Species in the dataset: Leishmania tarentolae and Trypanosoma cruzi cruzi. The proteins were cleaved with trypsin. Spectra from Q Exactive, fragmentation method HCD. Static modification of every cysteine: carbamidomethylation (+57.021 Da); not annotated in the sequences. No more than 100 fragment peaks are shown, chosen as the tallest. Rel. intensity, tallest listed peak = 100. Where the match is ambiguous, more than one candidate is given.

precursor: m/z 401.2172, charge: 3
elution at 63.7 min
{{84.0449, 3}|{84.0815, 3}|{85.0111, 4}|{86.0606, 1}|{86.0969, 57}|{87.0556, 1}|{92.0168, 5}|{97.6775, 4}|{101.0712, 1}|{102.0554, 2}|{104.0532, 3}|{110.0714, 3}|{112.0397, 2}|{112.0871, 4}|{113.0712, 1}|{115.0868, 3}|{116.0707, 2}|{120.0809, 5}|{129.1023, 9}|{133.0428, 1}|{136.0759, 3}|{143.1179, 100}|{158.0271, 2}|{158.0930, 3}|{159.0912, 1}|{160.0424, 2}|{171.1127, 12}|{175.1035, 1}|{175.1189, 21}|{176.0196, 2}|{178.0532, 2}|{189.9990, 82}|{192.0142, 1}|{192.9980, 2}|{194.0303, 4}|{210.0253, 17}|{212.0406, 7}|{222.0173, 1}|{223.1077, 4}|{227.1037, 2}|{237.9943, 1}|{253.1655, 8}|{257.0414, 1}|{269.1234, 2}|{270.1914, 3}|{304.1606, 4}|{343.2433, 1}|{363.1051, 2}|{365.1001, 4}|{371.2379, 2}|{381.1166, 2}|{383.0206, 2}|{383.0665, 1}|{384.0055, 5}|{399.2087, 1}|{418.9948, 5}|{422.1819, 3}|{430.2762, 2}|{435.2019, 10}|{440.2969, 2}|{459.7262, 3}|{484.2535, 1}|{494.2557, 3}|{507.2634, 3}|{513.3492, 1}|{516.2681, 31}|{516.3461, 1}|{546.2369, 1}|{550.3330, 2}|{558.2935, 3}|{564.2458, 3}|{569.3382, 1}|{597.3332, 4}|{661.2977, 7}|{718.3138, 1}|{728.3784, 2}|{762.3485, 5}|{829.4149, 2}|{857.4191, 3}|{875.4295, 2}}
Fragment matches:
84.0449,imm. E-H2O
86.0969,imm. L/I
102.0554,imm. E
104.0532,imm. M
112.0871,imm. R-NH3
143.1179,a2
158.0930,y1-NH3
171.1127,b2
175.1189,y1
227.1037,internal PE
270.1914,internal LR
304.1606,y2
371.2379,internal LRT
435.2019,y3
440.2969,b4
459.7262,y7++
484.2535,internal RTPE
507.2634,y8-H2O++
516.2681,y8++
546.2369,y4-H2O
564.2458,y4
661.2977,y5
762.3485,y6
Proposed peptide: GILRTPEMER - 0.99
Molecular formula: C50H88N16O16S
Theoretical neutral mass: 1200.6285 Da
Precursor mass error: +1.1 ppm
Explained intensity: 53%
Bonds covered: 8 of 9
Protein: Uncharacterized protein (LtaPh_3224700, A0A640KQ02)
Location: 221-230
Species: Leishmania tarentolae